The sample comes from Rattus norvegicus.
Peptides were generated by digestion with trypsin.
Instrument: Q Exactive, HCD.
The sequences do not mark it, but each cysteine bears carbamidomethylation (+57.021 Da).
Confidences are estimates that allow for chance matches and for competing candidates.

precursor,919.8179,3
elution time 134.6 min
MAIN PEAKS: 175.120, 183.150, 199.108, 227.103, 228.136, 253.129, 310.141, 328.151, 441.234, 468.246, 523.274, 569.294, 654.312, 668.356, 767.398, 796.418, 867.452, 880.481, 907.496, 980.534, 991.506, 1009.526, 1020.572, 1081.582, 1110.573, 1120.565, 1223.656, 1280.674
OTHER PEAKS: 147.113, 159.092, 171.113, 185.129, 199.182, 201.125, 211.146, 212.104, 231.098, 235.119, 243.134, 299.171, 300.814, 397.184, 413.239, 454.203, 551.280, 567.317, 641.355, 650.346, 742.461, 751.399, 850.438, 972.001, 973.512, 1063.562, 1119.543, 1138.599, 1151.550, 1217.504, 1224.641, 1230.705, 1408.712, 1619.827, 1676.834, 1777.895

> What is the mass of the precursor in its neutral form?
Mass (neutral) 2756.432 Da, computed as (m/z − 1.00728) × 3.

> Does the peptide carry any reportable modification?
No modification to report.

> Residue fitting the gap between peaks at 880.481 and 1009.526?
Here the gap is 129.045, a match for glutamate (E) with its residue mass of 129.043.

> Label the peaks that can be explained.
253.129  y2 +PH
523.274  y4 +NR
654.312  y5 +M
767.398  y6 +L
880.481  y7 +I
1009.526  y8 +E
1110.573  y9 +T
1223.656  y10 +I
1280.674  y11 +G
1408.712  y12 +Q
1619.827  y14 +PN
1676.834  y15 +G
1777.895  y16 +T
199.108  b2 +TP
328.151  b3 +E
441.234  b4 +I
569.294  b5 +Q
668.356  b6 +V
796.418  b7 +Q
867.452  b8 +A
980.534  b9 +L
1081.582  b10 +T
1138.599  b11 +G
235.119  y2-H2O
991.506  y8-H2O
310.141  b3-H2O
551.280  b5-H2O
650.346  b6-H2O
850.438  b8-NH3
1063.562  b10-H2O
171.113  a2
413.239  a4
185.129  int AL
212.104  int PN
227.103  int PE
228.136  int QV
231.098  int TE
243.134  int EI
299.171  int VQA
397.184  int GPNQ
468.246  int PEIQ

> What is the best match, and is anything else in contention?
TPEIQVQALTGPNQGITEILMNRPH
Match probability: 99%

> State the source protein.
Enoyl Coenzyme A hydratase domain containing 2 (Predicted), isoform CRA_a (Echdc2, A6JYU2), residues 31 to 55.

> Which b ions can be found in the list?
b2, b3, b4, b5, b6, b7, b8, b9, b10 and b11.

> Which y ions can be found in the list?
y2, y4, y5, y6, y7, y8, y9, y10, y11, y12, y14, y15 and y16.

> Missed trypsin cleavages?
No missed sites.